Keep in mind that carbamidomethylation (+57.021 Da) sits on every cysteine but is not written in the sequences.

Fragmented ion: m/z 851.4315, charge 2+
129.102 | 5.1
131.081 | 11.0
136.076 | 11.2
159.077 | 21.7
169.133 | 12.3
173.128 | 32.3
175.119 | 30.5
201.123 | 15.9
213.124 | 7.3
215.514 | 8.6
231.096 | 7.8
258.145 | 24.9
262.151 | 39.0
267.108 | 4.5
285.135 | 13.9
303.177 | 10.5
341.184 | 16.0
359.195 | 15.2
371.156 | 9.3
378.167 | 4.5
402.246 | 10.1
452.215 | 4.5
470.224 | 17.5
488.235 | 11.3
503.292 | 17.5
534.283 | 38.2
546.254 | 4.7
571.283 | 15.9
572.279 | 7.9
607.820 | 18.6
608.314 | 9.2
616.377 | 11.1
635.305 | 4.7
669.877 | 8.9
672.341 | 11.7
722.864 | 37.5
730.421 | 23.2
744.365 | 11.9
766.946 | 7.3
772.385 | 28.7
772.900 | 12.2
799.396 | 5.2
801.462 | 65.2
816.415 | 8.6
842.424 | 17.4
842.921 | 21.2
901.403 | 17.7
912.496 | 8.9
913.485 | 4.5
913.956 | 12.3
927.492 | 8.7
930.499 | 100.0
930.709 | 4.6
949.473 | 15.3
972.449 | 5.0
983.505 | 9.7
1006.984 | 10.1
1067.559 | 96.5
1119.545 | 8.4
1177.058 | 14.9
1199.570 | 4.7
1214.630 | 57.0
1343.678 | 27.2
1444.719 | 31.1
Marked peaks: 131.081 is a2, 159.077 is b2, 173.128 is internal VT-CO, 175.119 is y1, 201.123 is internal VT, 231.096 is internal TE, 258.145 is b3, 267.108 is internal HE, 285.135 is internal FH, 303.177 is y2, 341.184 is b4-H2O, 359.195 is b4, 378.167 is internal TEF, 402.246 is y3, 470.224 is b5-H2O, 488.235 is b5, 503.292 is y4, 534.283 is y9 2+, 607.820 is y10 2+, 616.377 is y5, 635.305 is b6, 672.341 is y11 2+, 722.864 is y12 2+, 730.421 is y6, 799.396 is y14-NH3 2+, 801.462 is y7, 842.424 is p-H2O 2+, 842.921 is p-NH3 2+, 901.403 is b8, 912.496 is y8-H2O, 913.485 is y8-NH3, 930.499 is y8, 972.449 is b9, 1067.559 is y9, 1199.570 is b11, 1214.630 is y10, 1343.678 is y11, 1444.719 is y12
Hits:
  SAVTEFHEANLTVQR [almost certain]
Molecular formula: C73H116N22O25
Error: +0.1 ppm
Explained intensity: 75%
Protein: Maltooligosyl trehalose synthase ((1, 4)-alpha-D-glucan 1-alpha-D-glucosylmutase) (treY, Q0RNX0)
Location: 484-498
Species: Frankia alni
Measured neutral mass: 1700.848 Da

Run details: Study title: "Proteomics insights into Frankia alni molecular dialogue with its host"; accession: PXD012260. The sample originates from Frankia alni ACN14a. Sample conditions: strain: ACN14a. Proteolytic enzyme: trypsin. Data acquired on Q Exactive.